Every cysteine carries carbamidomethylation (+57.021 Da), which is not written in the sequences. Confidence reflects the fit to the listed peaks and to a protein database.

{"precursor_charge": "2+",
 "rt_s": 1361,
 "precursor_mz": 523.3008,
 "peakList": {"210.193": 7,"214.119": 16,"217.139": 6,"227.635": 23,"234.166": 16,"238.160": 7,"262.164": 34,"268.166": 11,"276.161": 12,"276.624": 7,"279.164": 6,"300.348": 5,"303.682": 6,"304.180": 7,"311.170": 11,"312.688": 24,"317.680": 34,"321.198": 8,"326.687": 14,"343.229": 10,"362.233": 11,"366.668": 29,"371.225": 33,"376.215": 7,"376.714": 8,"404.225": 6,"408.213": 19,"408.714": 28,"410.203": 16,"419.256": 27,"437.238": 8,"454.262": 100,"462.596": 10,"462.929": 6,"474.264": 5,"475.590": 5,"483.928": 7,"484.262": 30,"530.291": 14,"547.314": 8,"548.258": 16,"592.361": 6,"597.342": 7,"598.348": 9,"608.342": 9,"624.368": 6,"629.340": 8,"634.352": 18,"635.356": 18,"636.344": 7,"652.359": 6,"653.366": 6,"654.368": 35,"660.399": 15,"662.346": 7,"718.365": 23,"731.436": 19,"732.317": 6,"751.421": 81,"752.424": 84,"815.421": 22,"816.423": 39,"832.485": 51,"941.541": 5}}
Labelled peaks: 362.23 y4, 419.26 y5, 547.31 y6, 660.40 y7, 731.44 y8, 832.49 y9, 214.12 b2, 530.29 y6-17
Putative peptide: NVTAIQGPGGK[Label:2H(4)] (confidence 0.90)
Modifications: a SILAC label on K11; Elemental formula: C44H72[2H]4N14O15; Monoisotopic mass: 1044.5866 Da; Intensity explained: 14%; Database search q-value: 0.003; Organism: Homo sapiens; Stretches of unproven order: N1-V2, P8-K11

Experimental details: The sample was prepared from Homo sapiens. Sample details: strain: Jurkat (CD22BBz CAR clone) co-incubated with NALM6; material: cells; time: 15 min co-incubation; extract: phosphopeptides (TiO2 and Fe-NTA enrichment); fraction: high pH fraction 6. Peptides were produced with trypsin as the protease. Acquisition: HCD on Q Exactive HF-X.